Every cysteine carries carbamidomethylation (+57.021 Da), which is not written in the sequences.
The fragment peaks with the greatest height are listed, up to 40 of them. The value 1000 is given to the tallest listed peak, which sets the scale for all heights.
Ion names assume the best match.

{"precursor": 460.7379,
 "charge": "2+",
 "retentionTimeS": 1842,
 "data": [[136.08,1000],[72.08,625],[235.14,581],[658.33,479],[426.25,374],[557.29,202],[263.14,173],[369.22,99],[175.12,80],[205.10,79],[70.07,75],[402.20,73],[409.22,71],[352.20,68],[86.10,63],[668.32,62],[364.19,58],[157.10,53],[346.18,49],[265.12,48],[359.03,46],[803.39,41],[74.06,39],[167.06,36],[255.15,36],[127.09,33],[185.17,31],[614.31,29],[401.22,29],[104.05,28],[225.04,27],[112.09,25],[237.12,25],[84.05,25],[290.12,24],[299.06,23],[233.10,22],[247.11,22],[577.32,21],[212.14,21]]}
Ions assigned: P immonium = 70.07, V immonium = 72.08, T immonium = 74.06, M immonium = 104.05, R-NH3 immonium = 112.09, Y immonium = 136.08, y1 = 175.12, TM-CO internal = 205.10, TM internal = 233.10, a2 = 235.14, YT-CO internal = 237.12, YT-H2O internal = 247.11, y2-NH3 = 255.15, b2 = 263.14, YT internal = 265.12, TMG internal = 290.12, b3-H2O = 346.18, y3-NH3 = 352.20, b3 = 364.19, y3 = 369.22, y7-H2O²⁺ = 402.20, y4-NH3 = 409.22, y4 = 426.25, y5 = 557.29, y6 = 658.33, y7-H2O = 803.39
Leading candidate: VYTMGPPR
Conf.: confident
Modified residues: none | Calculated monoisotopic mass: 919.4586 Da | Error: +2.9 ppm | Matched intensity: 90% | Cleavages seen: 5 of 7 | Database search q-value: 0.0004

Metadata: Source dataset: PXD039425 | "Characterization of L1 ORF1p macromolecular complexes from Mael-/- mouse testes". Sample organism: Mus musculus. The sample: strain: C57BL/6; material: testis extract; genotype: Mael knockout; time: 3 months of age; treatment: anti-ORF1p immunoprecipitation; extract: 300 mM KCl wash; rnase treatment: none. enzyme=trypsin. The peptide ions were fragmented by HCD; the mass spectrometer was Q Exactive.